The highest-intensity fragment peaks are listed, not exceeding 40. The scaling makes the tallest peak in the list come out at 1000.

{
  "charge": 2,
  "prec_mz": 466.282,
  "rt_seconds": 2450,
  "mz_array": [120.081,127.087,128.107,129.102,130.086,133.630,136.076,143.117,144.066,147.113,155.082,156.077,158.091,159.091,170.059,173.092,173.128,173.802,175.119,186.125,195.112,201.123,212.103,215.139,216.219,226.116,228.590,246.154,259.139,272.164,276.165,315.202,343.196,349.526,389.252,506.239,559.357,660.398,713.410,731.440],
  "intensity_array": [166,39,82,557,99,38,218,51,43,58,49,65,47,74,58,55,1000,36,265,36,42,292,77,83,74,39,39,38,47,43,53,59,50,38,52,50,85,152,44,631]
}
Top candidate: TVATGLITR
Probability: 99%
Lower-ranked matches: none close
Modified residues: none
Molecular formula: C40H74N12O13
Bond coverage: 6 of 8
Annotation: 175.119 [y1], 276.165 [y2], 389.252 [y3], 559.357 [y5], 660.398 [y6], 731.440 [y7], 201.123 [b2], 272.164 [b3], 158.091 [y1-NH3], 259.139 [y2-NH3], 173.128 [a2], 155.082 [internal-AT-H2O], 173.092 [internal-AT], 215.139 [internal-IT], 343.196 [internal-ATGL]

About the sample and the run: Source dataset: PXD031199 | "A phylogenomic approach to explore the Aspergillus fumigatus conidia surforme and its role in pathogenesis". Trypsin shaving of the conidial surface of four Aspergillus species (A. fumigatus, A. fischeri, A. oerlinghausenensis, A. lentulus) in resting and swollen (4 h germinated) conidia. The aim is to find surface proteins unique to A. fumigatus. Three biological replicates per species. Recorded for this sample: material: conidial surface peptides (trypsin shaving); medium: potato dextrose agar. The proteins had been digested by trypsin. Spectra from Q Exactive HF.